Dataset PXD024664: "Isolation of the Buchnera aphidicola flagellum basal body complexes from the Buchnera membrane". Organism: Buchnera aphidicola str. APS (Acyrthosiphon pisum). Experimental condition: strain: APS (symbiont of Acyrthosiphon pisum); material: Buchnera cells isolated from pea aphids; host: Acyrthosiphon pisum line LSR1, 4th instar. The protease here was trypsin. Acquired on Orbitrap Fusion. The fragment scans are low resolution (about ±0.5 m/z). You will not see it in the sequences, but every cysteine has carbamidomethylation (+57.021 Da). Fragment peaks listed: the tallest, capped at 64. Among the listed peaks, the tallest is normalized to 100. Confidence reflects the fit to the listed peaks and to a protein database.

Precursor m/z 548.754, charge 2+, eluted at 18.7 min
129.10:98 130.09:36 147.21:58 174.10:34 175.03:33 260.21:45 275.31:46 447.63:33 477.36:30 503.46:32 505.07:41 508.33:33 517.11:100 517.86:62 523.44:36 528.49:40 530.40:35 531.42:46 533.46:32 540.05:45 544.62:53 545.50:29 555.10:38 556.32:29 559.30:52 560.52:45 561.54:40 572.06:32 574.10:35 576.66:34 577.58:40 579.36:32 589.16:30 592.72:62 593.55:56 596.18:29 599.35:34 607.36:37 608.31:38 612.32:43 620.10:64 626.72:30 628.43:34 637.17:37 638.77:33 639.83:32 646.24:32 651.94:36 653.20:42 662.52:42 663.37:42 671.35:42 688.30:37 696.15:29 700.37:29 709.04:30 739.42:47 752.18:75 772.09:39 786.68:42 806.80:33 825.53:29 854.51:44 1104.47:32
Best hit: M(ox)NM(ox)EDAILK, probability 0.90
Mods: oxidation on M1 and oxidation on M3
Explained intensity: 15%
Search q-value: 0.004
From protein: Flagellar biosynthetic protein FliP (fliP, P57184)
Protein positions: 255-263
Measured neutral mass: 1095.493 Da
Matched peaks:
129.10 98 y1-H2O+
130.09 36 ?
147.21 58 y1+
174.10 34 ?
175.03 33 ?
260.21 45 y2+
275.31 46 ?
447.63 33 ?
477.36 30 ?
503.46 32 ?
505.07 41 ?
508.33 33 ?
517.11 100 ?
517.86 62 ?
523.44 36 ?
528.49 40 ?
530.40 35 ?
531.42 46 ?
533.46 32 ?
540.05 45 precursor-H2O++
544.62 53 ?
545.50 29 ?
555.10 38 ?
556.32 29 ?
559.30 52 y5+
560.52 45 ?
561.54 40 ?
572.06 32 ?
574.10 35 ?
576.66 34 ?
577.58 40 ?
579.36 32 ?
589.16 30 ?
592.72 62 ?
593.55 56 ?
596.18 29 ?
599.35 34 ?
607.36 37 ?
608.31 38 ?
612.32 43 ?
620.10 64 ?
626.72 30 ?
628.43 34 ?
637.17 37 ?
638.77 33 ?
639.83 32 ?
646.24 32 ?
651.94 36 ?
653.20 42 b5+
662.52 42 ?
663.37 42 ?
671.35 42 ?
688.30 37 y6+
696.15 29 a6+
700.37 29 ?
709.04 30 ?
739.42 47 ?
752.18 75 ?
772.09 39 ?
786.68 42 ?
806.80 33 ?
825.53 29 ?
854.51 44 ?
1104.47 32 ?